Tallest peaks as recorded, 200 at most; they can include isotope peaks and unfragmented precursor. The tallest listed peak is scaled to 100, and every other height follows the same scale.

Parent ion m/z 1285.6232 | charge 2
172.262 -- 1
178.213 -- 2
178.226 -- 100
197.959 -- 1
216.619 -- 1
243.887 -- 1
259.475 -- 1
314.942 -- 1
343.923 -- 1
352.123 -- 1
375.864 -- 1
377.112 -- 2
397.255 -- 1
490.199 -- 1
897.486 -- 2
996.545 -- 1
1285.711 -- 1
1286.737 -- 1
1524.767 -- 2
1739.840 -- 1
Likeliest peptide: DTC(cam)IVELSQGLDQDVSNLGEHIK
Reliability: highly likely
Modifications: carbamidomethylation on C3 | Monoisotopic mass: 2569.2330 Da | Precursor error: -0.4 ppm | Backbone bonds with an ion: 7 of 22 | Observed mass: 2569.232 Da | Stretches of unproven order: D1-C3, V5-L7, S8-Q9, G10-D14, S16-E20, H21-K23
What each peak is:
- y3 +HIK, 397.255
- y8, 897.486
- y9 +V, 996.545
- y14, 1524.767
- y16 +SQ, 1739.840
- b3 +DTC(cam), 377.112
- b4 +I, 490.199

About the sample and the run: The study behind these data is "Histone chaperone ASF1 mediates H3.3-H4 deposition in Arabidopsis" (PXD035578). Sample origin: Arabidopsis thaliana. Sample conditions: strain: Col-0; method: IP-MS, 140 min gradient, Orbitrap. The peptides result from digestion with trypsin. Fragmentation by HCD.